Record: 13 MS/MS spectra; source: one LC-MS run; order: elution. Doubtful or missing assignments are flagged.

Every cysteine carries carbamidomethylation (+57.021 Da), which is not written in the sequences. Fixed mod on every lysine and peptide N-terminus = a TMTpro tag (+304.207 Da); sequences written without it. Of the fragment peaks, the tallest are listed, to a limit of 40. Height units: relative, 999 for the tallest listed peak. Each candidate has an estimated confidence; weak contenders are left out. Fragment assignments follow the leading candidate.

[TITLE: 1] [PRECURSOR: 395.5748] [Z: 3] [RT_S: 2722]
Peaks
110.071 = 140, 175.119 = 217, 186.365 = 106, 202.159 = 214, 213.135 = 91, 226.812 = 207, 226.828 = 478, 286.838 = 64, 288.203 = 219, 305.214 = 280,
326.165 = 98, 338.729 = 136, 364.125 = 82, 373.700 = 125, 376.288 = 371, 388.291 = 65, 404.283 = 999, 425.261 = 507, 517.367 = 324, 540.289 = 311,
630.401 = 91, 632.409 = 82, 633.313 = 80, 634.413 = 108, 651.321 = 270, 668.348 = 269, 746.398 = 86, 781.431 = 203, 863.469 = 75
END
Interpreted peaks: y1 +R 175.12; y2 +L 288.20; y3 +H 425.26; y3^2 213.14; y4 +N(deam) 540.29; y5 +Q 668.35; y6 +L 781.43; b1 +V 404.28; b2 +L 517.37; y5-NH3 651.32; y5-NH3^2 326.17; a1 376.29; Imm-H 110.07; whole tag 305.21
Top hit: VLQN(deam)HLR
How sure: 99%
Modified residues: deamidation on N4
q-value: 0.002

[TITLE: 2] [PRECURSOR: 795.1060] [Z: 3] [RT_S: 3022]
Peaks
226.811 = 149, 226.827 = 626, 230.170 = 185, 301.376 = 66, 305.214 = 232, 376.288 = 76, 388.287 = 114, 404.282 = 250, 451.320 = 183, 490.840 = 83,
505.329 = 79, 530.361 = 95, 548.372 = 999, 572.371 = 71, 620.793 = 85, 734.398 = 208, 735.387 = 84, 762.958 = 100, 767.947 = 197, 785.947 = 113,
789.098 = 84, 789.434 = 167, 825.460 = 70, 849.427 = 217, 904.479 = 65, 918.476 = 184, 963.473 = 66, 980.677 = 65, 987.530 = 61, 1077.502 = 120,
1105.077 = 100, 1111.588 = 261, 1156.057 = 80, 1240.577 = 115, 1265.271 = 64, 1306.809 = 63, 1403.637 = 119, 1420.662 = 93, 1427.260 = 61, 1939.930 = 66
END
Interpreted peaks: y1 +K 451.32; y2 +P 548.37; y3 +K 980.68; y3^2 490.84; y4^2 +Y 572.37; y5 +Y 1306.81; y7^2 +NN 767.95; y8^2 +N(deam) 825.46; b1 +V 404.28; b2 +T 505.33; b4 +ND 734.40; b5 +N(deam) 849.43; b6 +N 963.47; b7 +N 1077.50; b8 +Y 1240.58; b9 +Y 1403.64; b10^2 +K 918.48; y2-H2O 530.36; a1 376.29; p-H2O^3 789.10; p-NH3^3 789.43; whole tag 305.21
Top hit: VTNDN(deam)NNYYKPK
How sure: 99%
Modified residues: deamidation on N5
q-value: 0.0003

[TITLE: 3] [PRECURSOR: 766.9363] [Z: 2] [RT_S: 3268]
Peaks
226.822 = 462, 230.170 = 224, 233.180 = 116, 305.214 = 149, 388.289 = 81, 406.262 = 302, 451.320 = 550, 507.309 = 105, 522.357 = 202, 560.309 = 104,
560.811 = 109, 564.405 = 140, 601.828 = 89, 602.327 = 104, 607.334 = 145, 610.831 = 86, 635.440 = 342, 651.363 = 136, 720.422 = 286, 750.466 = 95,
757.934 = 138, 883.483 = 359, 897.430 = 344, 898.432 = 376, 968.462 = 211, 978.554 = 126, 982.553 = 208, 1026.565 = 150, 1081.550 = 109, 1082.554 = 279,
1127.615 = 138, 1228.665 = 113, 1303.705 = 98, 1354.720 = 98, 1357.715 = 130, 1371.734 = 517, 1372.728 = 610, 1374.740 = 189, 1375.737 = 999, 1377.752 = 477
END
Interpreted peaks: y1 +K 451.32; y2 +L 564.41; y3 +A 635.44; y4 +D 750.47; b1 +T 406.26; b2 +T 507.31; b4 +GS 651.36; b6 +MD 897.43; b7 +A 968.46; b8 +L 1081.55; whole tag 305.21; b6 M+1 898.43; b8 M+1 1082.55
Top hit: TTGSMDALK picked at isotope +1
How sure: 99%
Modified residues: only the fixed ones
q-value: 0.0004

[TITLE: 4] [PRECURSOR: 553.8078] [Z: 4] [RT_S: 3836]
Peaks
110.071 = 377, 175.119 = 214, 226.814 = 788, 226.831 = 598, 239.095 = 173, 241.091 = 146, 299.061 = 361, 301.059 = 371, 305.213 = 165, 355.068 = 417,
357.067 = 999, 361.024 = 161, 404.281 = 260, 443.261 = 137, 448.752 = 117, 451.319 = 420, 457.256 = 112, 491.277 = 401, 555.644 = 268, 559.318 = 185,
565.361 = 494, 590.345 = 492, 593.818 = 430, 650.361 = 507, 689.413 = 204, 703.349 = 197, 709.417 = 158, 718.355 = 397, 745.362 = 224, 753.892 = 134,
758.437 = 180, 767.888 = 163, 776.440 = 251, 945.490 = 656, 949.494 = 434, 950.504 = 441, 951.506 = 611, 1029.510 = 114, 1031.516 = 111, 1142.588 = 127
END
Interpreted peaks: y1 +K 451.32; y3 +GG 565.36; y9^2 593.82; y10^2 +I 650.36; b2 +GE 491.28; b3 +V 590.35; b4 +V 689.41; b5 +S 776.44; b6^2 +H 457.26; b11^2 718.36; b12^2 +V 767.89; y12-NH3^2 753.89; b5-H2O 758.44; Imm-H 110.07; whole tag 305.21
Top hit: GEVVSHIASDNVLGGK, carrying a sodium ion in place of a proton (+21.982 Da) at an undetermined site
How sure: 90%

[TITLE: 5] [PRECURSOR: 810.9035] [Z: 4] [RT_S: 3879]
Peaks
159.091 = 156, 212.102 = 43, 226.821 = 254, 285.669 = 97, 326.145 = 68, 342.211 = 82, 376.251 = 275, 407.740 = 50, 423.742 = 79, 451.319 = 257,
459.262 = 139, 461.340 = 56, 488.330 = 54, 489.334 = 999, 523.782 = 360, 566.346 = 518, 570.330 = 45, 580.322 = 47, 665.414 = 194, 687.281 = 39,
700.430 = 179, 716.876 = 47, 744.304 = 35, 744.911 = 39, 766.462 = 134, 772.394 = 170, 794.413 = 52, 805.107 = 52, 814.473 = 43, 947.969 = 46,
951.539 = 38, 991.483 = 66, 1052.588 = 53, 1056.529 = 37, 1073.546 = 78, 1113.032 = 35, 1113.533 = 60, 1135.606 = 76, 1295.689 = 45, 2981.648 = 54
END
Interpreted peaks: y1 +K 451.32; y2 +D 566.35; y3 +V 665.41; y4 +T 766.46; y6 +NA 951.54; y7 +T 1052.59; y9 +GW 1295.69; y10^2 +H 716.88; y14^2 947.97; y15^2 +S 991.48; y17^2 +GW 1113.03; b1 +A 376.25; b2 +I 489.33; b4 +PN 700.43; b5 +N 814.47; b8 +SN(deam)G 1073.55; b8-NH3 1056.53; a2 461.34; internal PN 212.10; internal PNN 326.15; Imm-W 159.09; y17^2 M+1 1113.53
Top hit: AIPNNSN(deam)GWSGQNYHGWTNATVDK
How sure: 95%
Modified residues: deamidation on N7
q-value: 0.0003

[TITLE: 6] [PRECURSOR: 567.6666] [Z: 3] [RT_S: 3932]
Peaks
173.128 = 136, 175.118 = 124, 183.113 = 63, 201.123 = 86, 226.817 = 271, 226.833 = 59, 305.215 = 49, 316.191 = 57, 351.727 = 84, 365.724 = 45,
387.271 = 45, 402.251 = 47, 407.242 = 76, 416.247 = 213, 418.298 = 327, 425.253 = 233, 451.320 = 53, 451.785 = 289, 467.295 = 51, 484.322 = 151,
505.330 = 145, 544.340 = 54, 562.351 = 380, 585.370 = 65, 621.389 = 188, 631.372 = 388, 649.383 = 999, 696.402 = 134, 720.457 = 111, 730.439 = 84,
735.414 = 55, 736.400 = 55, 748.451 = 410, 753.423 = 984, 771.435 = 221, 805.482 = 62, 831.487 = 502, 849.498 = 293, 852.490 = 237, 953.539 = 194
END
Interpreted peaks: y1 +R 175.12; y3 +VI 387.27; y4 +P 484.32; y5 +T 585.37; y6 +E(-h2o) 696.40; y7 +G 753.42; y8 +V 852.49; y9 +T 953.54; b1 +L 418.30; b2 +S 505.33; b3 +G 562.35; b4 +S 649.38; b5 +V 748.45; b6 +T 849.50; y4-NH3 467.30; y7-H2O 735.41; y7-NH3 736.40; b3-H2O 544.34; b4-H2O 631.37; b5-H2O 730.44; b6-H2O 831.49; a4 621.39; a5 720.46; internal VT-CO 173.13; internal VT-H2O 183.11; internal VT 201.12; whole tag 305.22
Top hit: LSGSVTVGE(-h2o)TPVIR
How sure: 85%
Lower-ranked matches: LSGSVTVGET(-h2o)PVIR (confidence 5%)
Too few site-determining ions to place the modification firmly.
Modified residues: dehydration on E9
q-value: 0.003

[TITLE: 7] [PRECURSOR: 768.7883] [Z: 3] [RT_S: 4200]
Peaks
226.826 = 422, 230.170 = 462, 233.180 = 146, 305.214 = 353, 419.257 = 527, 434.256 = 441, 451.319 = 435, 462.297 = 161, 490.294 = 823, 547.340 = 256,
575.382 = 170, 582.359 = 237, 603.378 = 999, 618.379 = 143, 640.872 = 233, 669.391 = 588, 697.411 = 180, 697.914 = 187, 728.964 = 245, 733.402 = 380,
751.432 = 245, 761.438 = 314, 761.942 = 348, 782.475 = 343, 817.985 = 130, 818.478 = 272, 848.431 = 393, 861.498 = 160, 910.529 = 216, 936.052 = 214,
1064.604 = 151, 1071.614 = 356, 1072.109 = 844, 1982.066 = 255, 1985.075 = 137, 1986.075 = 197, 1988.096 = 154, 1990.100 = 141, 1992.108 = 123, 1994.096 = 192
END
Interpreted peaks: y1 +K 451.32; y2 +M 582.36; y3 +S 669.39; y4 +L 782.48; y5 +Q 910.53; b1 +E 434.26; b2 +I 547.34; b3 +A 618.38; b4 +D 733.40; b5 +D 848.43; b6^2 +K 640.87; b7^2 +L 697.41; b8^2 +Q 761.44; b9^2 +L 817.99; b10^2 +S 861.50; whole tag 305.21; b7^2 M+1 697.91; b8^2 M+1 761.94
Top hit: EIADDKLQLSMK picked at isotope +1
How sure: 99%
Modified residues: only the fixed ones
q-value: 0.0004

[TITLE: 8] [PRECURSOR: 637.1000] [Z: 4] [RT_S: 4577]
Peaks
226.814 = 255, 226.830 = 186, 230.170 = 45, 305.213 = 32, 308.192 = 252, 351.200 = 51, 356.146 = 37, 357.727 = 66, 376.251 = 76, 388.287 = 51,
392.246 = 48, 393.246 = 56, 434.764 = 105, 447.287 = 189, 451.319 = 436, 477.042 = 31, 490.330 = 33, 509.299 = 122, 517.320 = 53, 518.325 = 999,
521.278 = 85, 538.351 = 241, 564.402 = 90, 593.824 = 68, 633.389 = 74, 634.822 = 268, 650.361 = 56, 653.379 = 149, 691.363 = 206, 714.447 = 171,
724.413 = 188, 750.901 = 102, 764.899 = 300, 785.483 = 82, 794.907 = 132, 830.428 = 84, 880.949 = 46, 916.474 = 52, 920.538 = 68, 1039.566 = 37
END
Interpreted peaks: none
Top hit: no peptide assigned

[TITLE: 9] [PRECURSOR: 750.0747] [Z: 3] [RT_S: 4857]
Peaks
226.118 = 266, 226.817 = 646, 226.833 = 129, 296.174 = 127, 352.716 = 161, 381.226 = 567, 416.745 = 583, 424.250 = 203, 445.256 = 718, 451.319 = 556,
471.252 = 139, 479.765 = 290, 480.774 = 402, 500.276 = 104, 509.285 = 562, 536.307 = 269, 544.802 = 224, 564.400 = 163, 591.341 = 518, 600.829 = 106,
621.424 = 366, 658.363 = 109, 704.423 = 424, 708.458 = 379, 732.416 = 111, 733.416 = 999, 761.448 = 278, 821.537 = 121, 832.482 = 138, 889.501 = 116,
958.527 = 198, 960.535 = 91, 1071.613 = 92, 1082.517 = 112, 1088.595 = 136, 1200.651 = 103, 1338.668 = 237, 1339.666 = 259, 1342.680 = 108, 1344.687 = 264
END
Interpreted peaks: b3 +NTA 591.34; b4 +I 704.42; b5 +G 761.45; b6 +A 832.48; b7 +G 889.50; b8 +A 960.54; b10 +GA 1088.60
Top hit: NTAIGAGAGALGGAVLTDGSTLG
How sure: 90%
Modified residues: only the fixed ones
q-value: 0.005

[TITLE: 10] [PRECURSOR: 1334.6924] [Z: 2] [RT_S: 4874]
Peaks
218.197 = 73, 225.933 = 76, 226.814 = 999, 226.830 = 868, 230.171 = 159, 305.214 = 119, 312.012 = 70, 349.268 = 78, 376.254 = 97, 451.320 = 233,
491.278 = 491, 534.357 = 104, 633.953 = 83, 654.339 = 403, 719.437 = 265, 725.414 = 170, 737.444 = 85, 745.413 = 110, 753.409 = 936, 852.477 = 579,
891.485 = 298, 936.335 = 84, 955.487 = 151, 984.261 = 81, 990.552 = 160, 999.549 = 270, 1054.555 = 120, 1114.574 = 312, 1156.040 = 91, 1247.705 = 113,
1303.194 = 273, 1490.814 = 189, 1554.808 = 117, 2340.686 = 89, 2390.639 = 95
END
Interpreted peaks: y1 +K 451.32; y6 955.49; y7 +V 1054.56; y13 1554.81; b1 +A 376.25; b2 +D 491.28; b3 +Y 654.34; b4 +V 753.41; b5 +V 852.48; b6 +F 999.55; b7 +N(deam) 1114.57; y2-CH4SO 534.36; y4-CH4SO 719.44; y6-CH4SO 891.49; y7-CH4SO 990.55; y13-CH4SO 1490.81; a4 725.41; whole tag 305.21
Top hit: ADYVVFN(deam)GSVGSLVGDNAM(ox)K
How sure: 90%
Modified residues: deamidation on N7 and oxidation on M19

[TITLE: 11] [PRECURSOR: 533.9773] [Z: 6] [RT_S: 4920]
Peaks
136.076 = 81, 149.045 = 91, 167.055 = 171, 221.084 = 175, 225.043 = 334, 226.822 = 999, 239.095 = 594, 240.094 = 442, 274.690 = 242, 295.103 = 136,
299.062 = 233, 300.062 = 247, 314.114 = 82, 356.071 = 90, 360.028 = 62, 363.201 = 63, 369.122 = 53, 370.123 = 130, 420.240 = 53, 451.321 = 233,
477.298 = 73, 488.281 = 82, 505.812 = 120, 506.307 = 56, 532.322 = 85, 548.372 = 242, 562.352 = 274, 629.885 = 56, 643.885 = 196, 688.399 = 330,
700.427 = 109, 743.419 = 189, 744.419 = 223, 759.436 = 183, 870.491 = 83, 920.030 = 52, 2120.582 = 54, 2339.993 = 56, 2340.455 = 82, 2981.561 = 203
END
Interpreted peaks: y1 +K 451.32; y2 +P 548.37; y2^2 274.69; b3^2 +TKD 477.30; b4^2 +G 505.81; b5^2 +I 562.35; b6^2 +Y 643.89; b7^2 +L 700.43; b11^2 870.49; b12^2 +V 920.03; Imm-Y 136.08
Top hit: TKDGIYLPEGGVIQEIGAEAPK picked at isotope +1
How sure: 90%
Modified residues: only the fixed ones
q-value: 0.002

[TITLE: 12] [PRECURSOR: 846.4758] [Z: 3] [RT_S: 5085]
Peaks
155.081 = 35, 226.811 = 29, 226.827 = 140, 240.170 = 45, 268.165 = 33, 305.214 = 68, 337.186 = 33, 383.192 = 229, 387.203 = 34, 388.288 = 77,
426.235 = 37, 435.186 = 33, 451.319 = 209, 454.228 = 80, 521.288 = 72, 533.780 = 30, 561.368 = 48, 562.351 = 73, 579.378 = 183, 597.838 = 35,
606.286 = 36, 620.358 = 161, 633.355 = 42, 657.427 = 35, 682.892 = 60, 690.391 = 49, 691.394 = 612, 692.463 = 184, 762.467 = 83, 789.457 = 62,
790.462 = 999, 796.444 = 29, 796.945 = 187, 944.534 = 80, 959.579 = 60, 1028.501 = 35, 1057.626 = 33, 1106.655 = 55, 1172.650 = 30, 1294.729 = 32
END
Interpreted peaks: y1 +K 451.32; y2 +Q 579.38; y3 +I 692.46; y6 +D(-h2o)GI 959.58; y7 +F 1106.66; y9 +ST 1294.73; b2 +SE 521.29; b3 +V 620.36; b4 +A 691.39; b5 +V 790.46; b7 +PG 944.53; b8 +I 1057.63; b9 +D 1172.65; y2-H2O 561.37; y2-NH3 562.35; a5 762.47; internal PG 155.08; internal AVP 268.17; internal PGID 383.19; internal PGIDA 454.23; whole tag 305.21
Top hit: SEVAVPGIDASTFD(-h2o)GIIQK
How sure: 85%
Modified residues: dehydration on D14
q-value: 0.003

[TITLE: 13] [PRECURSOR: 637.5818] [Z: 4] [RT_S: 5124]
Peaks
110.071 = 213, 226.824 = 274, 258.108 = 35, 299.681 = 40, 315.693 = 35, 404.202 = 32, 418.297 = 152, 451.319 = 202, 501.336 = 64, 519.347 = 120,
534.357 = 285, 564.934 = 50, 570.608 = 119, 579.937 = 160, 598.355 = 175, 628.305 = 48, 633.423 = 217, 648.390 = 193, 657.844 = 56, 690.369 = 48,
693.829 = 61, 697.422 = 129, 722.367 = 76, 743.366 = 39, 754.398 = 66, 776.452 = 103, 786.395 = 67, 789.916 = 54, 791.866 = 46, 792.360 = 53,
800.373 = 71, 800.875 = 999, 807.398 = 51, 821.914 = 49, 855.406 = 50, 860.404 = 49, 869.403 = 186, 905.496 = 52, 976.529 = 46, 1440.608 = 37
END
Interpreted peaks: y1 +K 451.32; y2 +M(ox) 598.36; y2^2 299.68; y3 +V 697.42; y9^2 722.37; y10^2 +Q 786.40; y11^2 +A 821.91; b1 +I 418.30; b2 +T 519.35; b3 +E 648.39; b4 +Q 776.45; b5 +E 905.50; b6 +A 976.53; b12^2 869.40; y2-CH4SO 534.36; y3-CH4SO 633.42; y9-CH4SO^2 690.37; y10-CH4SO^2 754.40; y11-CH4SO^2 789.92; b2-H2O 501.34; b12-H2O^2 860.40; Imm-H 110.07
Top hit: ITEQEAQEMVDHLVM(ox)K + a sodium ion in place of a proton (+21.982 Da) (site open)
How sure: 90%

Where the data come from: Digested with trypsin. The mass spectrometer was Orbitrap Fusion Lumos.